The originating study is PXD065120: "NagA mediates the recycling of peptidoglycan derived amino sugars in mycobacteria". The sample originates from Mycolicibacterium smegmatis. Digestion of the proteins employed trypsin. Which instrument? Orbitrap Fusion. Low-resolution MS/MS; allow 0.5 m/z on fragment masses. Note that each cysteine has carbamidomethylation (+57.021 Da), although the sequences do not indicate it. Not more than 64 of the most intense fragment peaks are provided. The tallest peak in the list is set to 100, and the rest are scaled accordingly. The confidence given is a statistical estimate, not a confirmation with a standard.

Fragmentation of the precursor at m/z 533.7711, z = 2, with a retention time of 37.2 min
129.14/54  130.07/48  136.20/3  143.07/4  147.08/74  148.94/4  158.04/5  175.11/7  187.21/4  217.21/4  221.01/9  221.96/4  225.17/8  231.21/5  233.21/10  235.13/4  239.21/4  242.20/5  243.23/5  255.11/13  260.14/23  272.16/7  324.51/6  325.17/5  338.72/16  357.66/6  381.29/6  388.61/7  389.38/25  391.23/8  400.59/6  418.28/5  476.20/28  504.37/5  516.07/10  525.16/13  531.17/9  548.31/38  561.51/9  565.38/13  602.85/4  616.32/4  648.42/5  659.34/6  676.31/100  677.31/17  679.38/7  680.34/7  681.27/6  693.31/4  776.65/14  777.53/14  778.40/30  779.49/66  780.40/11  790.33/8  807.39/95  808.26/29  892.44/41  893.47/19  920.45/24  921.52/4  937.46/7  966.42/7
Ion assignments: 676.31 b5 | 807.39 b6 | 147.08 y1 | 129.14 y1-H2O | 548.31 b4 | 778.40 y6-NH3 | 808.26 b6 M+1 | 476.20 y7²⁺ | 389.38 y6-H2O²⁺ | 920.45 b7 | 260.14 y2 or y4²⁺ | 677.31 b5 M+1 | 338.72 b5²⁺ | 255.11 b2-NH3 | 531.17 b4-NH3 | 391.23 y3 or a3 | 790.33 b6-NH3 | 272.16 b2 | 659.34 b5-NH3 | 648.42 y5 | 243.23 y2-NH3 | 242.20 y2-H2O | 921.52 b7 M+1
Plausible peptides:
#1 DRFEQMLK: 99%
PTMs: none
Error: -0.1 ppm
Cleavages seen: 7 of 7
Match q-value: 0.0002
Organism: Mycolicibacterium smegmatis
Precursor neutral mass: 1065.528 Da
Stretches of unproven order: none